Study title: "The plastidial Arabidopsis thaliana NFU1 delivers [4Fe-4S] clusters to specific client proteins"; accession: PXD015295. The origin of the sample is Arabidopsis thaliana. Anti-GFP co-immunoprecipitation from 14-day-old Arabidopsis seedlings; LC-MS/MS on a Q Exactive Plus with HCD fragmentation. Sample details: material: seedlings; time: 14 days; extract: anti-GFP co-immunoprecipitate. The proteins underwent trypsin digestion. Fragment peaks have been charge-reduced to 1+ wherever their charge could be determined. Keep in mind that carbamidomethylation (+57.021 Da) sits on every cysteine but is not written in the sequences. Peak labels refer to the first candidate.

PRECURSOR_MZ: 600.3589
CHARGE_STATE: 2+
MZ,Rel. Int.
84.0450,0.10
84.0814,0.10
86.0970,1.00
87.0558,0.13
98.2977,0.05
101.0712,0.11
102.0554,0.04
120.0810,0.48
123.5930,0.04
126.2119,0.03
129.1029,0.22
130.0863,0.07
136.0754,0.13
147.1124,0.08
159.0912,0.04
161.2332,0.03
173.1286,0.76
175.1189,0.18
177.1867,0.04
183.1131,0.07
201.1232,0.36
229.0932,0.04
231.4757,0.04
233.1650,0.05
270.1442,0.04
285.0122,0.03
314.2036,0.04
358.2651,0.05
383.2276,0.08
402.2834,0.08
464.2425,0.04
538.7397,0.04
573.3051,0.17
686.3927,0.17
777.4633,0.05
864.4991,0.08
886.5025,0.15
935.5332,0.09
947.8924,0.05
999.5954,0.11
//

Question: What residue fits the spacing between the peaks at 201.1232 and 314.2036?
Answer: The spacing comes out at 113.0804. That corresponds to leucine or isoleucine (L/I), residue mass 113.0841.

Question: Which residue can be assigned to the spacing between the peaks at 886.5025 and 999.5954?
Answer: Here the gap is 113.0929, a match for leucine or isoleucine (L/I) with its residue mass of 113.0841.

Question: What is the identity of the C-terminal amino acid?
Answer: It is arginine (R).

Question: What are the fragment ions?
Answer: 84.05 imm Q-NH3 | 86.10 imm L/I | 87.06 imm N | 101.07 imm Q | 173.13 a2 | 175.12 y1 | 183.11 b2-H2O | 201.12 b2 | 314.20 b3 | 383.23 b4-H2O | 573.31 y5 | 686.39 y6 | 886.50 y8 | 999.60 y9

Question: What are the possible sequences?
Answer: SIISLIGNVQR (confident, 99%)

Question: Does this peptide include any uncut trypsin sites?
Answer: Missed cleavages: none.

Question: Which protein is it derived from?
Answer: Aspartokinase 3, chloroplastic (AK3, Q9S702), residues 477 to 487 (shared; other genes: 2).

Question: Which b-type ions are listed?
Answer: b2 and b3.